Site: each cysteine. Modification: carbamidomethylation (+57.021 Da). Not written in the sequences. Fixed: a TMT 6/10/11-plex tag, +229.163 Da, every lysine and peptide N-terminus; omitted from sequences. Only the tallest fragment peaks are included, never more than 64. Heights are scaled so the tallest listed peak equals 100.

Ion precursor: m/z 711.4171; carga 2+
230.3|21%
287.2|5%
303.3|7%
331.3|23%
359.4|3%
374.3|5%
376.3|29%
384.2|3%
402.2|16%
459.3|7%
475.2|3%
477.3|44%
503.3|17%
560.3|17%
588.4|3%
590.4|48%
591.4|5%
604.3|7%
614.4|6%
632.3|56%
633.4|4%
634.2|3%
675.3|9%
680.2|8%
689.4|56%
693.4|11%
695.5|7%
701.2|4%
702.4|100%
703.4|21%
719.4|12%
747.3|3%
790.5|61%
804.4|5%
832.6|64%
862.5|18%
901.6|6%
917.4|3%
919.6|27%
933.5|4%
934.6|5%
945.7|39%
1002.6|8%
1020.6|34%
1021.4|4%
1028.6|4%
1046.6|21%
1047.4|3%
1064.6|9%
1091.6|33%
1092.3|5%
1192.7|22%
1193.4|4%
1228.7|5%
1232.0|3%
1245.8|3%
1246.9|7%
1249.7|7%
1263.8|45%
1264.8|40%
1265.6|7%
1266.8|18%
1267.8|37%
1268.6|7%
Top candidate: TATEAEITK (99%)
Modified residues: only the fixed ones
Precursor error: +1.2 ppm
Intensity explained: 63%
Bond coverage: 8 of 8
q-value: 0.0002
Species: Paratrimastix pyriformis
Observed mass: 1420.820 Da
Order not fixed by the main ion series: none
Explained peaks:
a1: 303.3
b1: 331.3
a2: 374.3
y1: 376.3
b2-H2O: 384.2
b2: 402.2
y2-H2O: 459.3
a3: 475.2
y2: 477.3
b3: 503.3
y3: 590.4
y3 isotope: 591.4
b4-H2O: 614.4
b4: 632.3
b4 isotope: 633.4
a5: 675.3
p-H2O++: 702.4
y4: 719.4
y5: 790.5
a6: 804.4
b6: 832.6
y6-H2O: 901.6
y6: 919.6
b7: 945.7
y7-H2O: 1002.6
y7: 1020.6
y7 isotope: 1021.4
b8-H2O: 1028.6
b8: 1046.6
b8 isotope: 1047.4
y8: 1091.6

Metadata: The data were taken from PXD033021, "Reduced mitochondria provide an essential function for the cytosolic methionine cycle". Organism(s): Paratrimastix pyriformis. Protease used: trypsin. Instrument: Orbitrap Fusion; fragmentation: CID. Fragment m/z values are accurate only to about 0.5.